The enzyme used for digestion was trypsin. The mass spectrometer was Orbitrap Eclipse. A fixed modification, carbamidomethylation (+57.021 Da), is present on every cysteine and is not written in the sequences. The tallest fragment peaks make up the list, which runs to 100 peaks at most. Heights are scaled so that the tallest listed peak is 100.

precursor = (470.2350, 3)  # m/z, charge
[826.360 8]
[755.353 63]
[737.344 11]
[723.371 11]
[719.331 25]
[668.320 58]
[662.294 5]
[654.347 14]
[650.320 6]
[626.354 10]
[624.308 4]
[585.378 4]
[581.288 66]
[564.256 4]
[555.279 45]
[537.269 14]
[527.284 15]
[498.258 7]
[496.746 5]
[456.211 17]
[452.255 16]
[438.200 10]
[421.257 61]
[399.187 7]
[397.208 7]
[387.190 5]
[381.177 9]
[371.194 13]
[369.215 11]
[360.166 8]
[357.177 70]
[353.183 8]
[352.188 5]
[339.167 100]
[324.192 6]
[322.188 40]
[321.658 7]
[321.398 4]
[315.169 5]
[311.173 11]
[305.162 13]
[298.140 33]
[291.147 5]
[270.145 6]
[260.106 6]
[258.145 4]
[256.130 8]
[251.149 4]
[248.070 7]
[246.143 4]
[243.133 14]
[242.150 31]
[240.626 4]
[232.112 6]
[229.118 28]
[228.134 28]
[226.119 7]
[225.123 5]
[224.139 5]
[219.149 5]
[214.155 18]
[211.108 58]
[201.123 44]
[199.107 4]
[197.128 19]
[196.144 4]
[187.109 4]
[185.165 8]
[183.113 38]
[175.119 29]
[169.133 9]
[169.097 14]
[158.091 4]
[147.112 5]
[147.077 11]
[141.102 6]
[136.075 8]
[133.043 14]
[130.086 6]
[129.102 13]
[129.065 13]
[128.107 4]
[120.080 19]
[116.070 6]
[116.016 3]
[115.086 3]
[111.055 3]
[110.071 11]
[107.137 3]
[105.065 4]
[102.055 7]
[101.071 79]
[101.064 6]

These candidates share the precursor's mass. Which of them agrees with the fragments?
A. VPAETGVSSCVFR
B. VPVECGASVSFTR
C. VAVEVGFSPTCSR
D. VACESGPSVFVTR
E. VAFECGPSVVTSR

VPAETGVSSCVFR (A).

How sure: confident
Peak annotations:
ion	m/z
E immonium	102.055
F immonium	120.080
C(cam) immonium	133.043
y1-NH3	158.091
a2	169.133
y1	175.119
b2	197.128
TGV internal	258.145
y4++	291.147
PAE internal	298.140
y2-NH3	305.162
y2	322.188
a4	369.215
ETGV internal	387.190
b4	397.208
PAET internal	399.187
y3	421.257
PAETG internal	456.211
b5	498.258
a6	527.284
b6-H2O	537.269
b6	555.279
y4-NH3	564.256
y4	581.288
a7	626.354
b7	654.347
y5	668.320
b8-H2O	723.371
y6-H2O	737.344
y6	755.353